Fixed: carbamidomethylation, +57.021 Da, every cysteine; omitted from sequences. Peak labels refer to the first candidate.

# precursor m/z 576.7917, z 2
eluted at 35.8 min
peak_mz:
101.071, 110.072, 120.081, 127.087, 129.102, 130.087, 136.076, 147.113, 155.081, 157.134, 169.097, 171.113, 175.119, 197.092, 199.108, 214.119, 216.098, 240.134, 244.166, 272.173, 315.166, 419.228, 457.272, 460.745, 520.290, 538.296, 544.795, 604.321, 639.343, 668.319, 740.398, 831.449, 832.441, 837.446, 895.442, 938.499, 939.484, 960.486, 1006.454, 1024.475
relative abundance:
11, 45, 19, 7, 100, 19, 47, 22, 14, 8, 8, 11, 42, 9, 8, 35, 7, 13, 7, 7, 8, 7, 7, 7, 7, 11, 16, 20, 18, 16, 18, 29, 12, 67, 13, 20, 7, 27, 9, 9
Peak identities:
175.119 y1
668.319 y5
895.442 y7
1024.475 y8
604.321 y5-CH4SO
831.449 y7-CH4SO
960.486 y8-CH4SO
240.134 b2-H2O
544.795 precursor-CH4SO^2+
101.071 imm Q
120.081 imm F
Proposed sequence: KENIFQM(ox)AR (confidence 90%)
Modified residues: oxidation on M7
Precursor error: -6.0 ppm
Observed mass: 1151.569 Da
Residues the ladder does not order: N3-I4, F5-A8

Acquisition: The sample was sourced from Homo sapiens. Recorded for this sample: strain: VCaP; material: prostate cancer cell line. The protein sample was treated with trypsin for digestion. Mass spectrometer Q Exactive Plus, fragmentation HCD.